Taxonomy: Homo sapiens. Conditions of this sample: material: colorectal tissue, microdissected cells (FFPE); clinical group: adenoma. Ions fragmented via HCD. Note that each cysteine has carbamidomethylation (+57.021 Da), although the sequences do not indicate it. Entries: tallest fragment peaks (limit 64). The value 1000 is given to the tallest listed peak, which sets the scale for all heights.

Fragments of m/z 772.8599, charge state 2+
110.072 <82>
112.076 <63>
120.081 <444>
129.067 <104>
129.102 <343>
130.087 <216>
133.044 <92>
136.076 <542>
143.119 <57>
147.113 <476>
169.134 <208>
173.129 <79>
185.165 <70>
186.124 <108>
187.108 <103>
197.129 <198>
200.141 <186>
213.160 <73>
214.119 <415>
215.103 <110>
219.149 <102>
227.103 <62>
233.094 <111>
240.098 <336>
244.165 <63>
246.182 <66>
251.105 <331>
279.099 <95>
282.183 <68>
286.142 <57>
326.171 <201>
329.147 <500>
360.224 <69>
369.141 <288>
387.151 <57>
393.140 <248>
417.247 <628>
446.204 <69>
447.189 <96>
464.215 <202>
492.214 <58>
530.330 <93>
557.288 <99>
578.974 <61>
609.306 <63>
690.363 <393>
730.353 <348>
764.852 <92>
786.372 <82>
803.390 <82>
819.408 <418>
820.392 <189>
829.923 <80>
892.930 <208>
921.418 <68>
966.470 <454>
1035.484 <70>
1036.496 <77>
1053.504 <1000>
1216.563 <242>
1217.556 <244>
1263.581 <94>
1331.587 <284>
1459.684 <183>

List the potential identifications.
- GGVDYSFECIGNVK - 99%

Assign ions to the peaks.
147.11 (y1); 246.18 (y2); 360.22 (y3); 417.25 (y4); 530.33 (y5); 690.36 (y6); 819.41 (y7); 966.47 (y8); 1053.50 (y9); 1216.56 (y10); 1331.59 (y11); 214.12 (b3); 329.15 (b4); 492.21 (b5); 129.10 (y1-H2O); 130.09 (y1-NH3); 1035.48 (y9-H2O); 186.12 (a3); 464.22 (a5); 187.11 (int VD-CO); 215.10 (int VD); 233.09 (int YS-H2O); 251.11 (int YS); 279.10 (int DY); 120.08 (Imm-F); 133.04 (Imm-C(cam)); 136.08 (Imm-Y); 1036.50 (y9-H2O 13C)

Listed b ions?
b3, b4 and b5.

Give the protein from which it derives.
Alcohol dehydrogenase class-3 (ADH5, P11766), residues 260 to 273.

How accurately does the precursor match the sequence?
The theoretical value, m/z 772.8561, yields a relative error of +4.9 ppm.

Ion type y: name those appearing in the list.
y1, y2, y3, y4, y5, y6, y7, y8, y9, y10 and y11.